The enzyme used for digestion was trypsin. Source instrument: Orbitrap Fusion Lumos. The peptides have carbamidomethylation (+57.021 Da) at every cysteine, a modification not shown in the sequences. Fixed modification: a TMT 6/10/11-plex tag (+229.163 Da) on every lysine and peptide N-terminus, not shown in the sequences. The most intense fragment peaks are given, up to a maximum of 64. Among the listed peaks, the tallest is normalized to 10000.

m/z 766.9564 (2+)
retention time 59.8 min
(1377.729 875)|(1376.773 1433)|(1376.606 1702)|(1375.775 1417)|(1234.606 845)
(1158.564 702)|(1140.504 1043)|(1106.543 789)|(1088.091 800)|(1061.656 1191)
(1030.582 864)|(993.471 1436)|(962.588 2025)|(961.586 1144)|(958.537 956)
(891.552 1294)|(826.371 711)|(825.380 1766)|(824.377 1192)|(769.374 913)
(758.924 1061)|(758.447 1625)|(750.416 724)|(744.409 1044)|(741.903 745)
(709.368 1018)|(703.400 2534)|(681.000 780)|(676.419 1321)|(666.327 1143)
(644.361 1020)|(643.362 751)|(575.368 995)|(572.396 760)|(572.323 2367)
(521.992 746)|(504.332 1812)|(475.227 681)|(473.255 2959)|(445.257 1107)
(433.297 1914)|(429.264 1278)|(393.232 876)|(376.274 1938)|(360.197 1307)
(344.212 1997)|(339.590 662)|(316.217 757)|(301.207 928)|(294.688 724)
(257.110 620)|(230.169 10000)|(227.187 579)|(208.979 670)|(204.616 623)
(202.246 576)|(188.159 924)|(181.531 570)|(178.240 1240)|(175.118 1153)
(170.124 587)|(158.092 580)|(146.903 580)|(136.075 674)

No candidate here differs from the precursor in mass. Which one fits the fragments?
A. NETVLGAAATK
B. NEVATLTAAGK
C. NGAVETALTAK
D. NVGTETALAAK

Candidate B. Matched b and y fragment ions: 3 for A, 12 for B, 4 for C and 2 for D.

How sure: high
Annotation:
376.274	y1
433.297	y2
504.332	y3
575.368	y4
676.419	y5
961.586	y8
344.212	b1
473.255	b2
572.323	b3
643.362	b4
744.409	b5
958.537	b7
316.217	a1
445.257	a2
758.447	precursor-NH3++
230.169	whole tag